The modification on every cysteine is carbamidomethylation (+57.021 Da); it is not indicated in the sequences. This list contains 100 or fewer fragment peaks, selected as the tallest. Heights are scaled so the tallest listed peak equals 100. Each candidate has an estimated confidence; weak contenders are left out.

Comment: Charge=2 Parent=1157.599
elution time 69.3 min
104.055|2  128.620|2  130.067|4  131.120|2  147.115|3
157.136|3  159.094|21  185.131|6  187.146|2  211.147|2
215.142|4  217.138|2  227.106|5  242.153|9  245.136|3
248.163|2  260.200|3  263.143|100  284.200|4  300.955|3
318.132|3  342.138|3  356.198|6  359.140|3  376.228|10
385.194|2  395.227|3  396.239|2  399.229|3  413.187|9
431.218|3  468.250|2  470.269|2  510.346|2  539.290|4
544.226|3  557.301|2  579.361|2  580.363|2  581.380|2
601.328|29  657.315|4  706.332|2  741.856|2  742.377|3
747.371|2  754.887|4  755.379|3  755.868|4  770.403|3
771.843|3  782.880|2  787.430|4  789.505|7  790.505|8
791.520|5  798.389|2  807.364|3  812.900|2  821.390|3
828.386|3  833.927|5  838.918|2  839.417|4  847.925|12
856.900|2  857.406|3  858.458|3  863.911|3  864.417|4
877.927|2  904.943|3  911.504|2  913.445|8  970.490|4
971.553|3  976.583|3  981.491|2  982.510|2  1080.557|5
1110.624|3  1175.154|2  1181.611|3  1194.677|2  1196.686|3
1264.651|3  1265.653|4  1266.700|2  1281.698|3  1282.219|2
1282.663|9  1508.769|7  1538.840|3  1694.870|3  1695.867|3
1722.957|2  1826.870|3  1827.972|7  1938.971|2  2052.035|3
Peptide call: AIVYENGPHVTTPEWMLLPF
Match probability: 99%
Other contenders: -
Modifications: none | Formula: C110H160N24O29S | Theoretical neutral mass: 2313.1504 Da | Bond coverage: 12 of 19 | Specificity: one end was not made by the enzyme
Assigned peaks:
104.06 → Imm-M
157.14 → a2+
159.09 → Imm-W
185.13 → b2+
211.15 → LP internal
217.14 → ML-CO internal
227.11 → PE internal
245.14 → ML internal
263.14 → y2+
284.20 → b3+
318.13 → WM internal
376.23 → y3+
399.23 → VTTP internal
413.19 → PEW internal
431.22 → WML internal
544.23 → PEWM internal
657.32 → PEWML internal
747.37 → b7+
754.89 → b14++
770.40 → PEWMLL internal
838.92 → b15-H2O++
839.42 → b15-NH3++
847.93 → b15++
913.45 → b16++
981.49 → b9+
1080.56 → b10+
1181.61 → b11+
1264.65 → b12-H2O+
1265.65 → b12-H2O+ iso1
1282.66 → b12+
1508.77 → b14+
1938.97 → b17+
2052.04 → b18+

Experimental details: Sample details: material: bacterial cells; medium: meat simulation medium; time: exponential growth phase. Enzymatic digestion was performed using trypsin. Fragmentation: HCD; instrument: Q Exactive HF-X.